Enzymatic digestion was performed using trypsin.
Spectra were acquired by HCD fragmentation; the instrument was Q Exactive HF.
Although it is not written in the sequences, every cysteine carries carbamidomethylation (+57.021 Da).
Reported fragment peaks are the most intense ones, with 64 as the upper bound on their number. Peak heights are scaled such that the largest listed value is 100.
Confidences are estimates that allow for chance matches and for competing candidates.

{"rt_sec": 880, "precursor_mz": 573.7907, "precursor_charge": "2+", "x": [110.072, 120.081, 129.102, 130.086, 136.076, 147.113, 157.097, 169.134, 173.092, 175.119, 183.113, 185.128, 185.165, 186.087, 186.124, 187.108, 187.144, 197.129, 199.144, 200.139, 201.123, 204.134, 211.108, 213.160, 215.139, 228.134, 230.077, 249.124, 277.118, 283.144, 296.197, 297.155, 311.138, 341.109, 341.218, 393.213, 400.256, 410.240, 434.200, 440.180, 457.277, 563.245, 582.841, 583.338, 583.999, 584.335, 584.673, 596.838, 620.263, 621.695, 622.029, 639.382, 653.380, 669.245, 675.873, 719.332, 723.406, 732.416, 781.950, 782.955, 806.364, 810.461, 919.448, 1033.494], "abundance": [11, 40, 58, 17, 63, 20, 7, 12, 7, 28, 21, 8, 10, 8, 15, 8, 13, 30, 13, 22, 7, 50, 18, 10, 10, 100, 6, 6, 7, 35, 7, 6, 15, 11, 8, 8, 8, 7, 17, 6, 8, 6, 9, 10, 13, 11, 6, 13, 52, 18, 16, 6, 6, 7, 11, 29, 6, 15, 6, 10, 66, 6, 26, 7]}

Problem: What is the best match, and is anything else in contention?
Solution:
#1 LNISVGESGDR	0.99

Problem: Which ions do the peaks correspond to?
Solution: y1 (175.119), a2 (200.139), b2-NH3 (211.108), b2 (228.134), b3 (341.218), b4-H2O (410.240), y4 (434.200), y5 (563.245), b6 (584.335), y6 (620.263), y7 (719.332), y8 (806.364), y9 (919.448), y10 (1033.494)

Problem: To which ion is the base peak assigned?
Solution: The peak at m/z 228.134 is assigned to b2, which represents the first 2 residues (LN), charge 1+.

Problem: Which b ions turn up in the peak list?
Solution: b2, b3 and b6.

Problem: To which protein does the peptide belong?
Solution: Large ribosomal subunit protein uL5A (RPL11A, P0C0W9), residues 19 to 29; number of other genes with the same peptide: 1.